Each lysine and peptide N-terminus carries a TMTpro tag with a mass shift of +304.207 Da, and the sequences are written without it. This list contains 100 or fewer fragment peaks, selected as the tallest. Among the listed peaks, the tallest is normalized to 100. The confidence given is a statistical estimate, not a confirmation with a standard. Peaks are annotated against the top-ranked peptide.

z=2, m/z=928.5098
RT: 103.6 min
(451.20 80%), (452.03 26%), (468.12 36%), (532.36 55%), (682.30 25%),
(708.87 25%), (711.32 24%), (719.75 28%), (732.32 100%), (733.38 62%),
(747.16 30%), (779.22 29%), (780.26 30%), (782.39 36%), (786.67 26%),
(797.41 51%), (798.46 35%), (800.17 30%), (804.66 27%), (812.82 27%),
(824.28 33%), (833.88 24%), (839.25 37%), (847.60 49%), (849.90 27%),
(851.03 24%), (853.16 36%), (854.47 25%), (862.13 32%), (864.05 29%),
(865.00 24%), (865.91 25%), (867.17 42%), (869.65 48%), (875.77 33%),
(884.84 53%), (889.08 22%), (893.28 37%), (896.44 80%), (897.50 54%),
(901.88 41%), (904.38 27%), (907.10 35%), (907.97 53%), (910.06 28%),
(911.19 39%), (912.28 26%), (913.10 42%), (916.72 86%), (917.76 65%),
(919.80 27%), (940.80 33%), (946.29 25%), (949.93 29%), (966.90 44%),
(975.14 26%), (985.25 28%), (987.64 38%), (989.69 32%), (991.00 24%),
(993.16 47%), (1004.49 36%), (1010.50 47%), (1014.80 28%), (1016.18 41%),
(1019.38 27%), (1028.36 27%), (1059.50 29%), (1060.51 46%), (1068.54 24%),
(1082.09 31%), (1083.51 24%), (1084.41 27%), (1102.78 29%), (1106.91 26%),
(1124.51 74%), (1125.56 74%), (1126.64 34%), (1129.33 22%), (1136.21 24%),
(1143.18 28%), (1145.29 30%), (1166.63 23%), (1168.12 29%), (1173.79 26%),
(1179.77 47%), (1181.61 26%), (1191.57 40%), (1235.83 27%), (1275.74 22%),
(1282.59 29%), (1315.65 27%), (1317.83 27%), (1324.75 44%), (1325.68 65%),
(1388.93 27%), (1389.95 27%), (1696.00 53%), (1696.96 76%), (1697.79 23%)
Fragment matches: 468.12: b1 | 532.36: y4 | 682.30: b3 | 732.32: y6 | 733.38: y6 isotope | 797.41: b4 | 847.60: y7 | 896.44: b5 | 897.50: b5 isotope | 919.80: prec-H2O^2 | 1059.50: y9 | 1124.51: b7 | 1275.74: y11 | 1324.75: b9 | 1388.93: y12 | 1389.95: y12 isotope
Interpretation: YITDVIDAEPFIR 90%
Mods: only the fixed ones; Molecular formula: C80[13C]7H135N17[15N]2O25; Share of listed intensity explained: 21%; Cleavages seen: 8 of 12; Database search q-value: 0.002; Source protein: Kelch-like protein 12 (Klhl12, Q8BZM0); Organism: Mus musculus; Observed mass: 1855.005 Da

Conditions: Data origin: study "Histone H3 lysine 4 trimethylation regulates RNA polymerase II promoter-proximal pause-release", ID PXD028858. Organism of origin: Mus musculus. Sample conditions: strain: E14 embryonic stem cells, DPY30-mAID; material: cells; extract: immunoprecipitate; mixed conditions: vehicle (DMSO) 0 h and auxin 8 h; anti-RNA polymerase II and IgG control pull-downs. Proteolysis: trypsin. Spectra were recorded on Orbitrap Fusion Lumos using CID fragmentation. Fragment masses are of low resolution, good to about 0.5 m/z.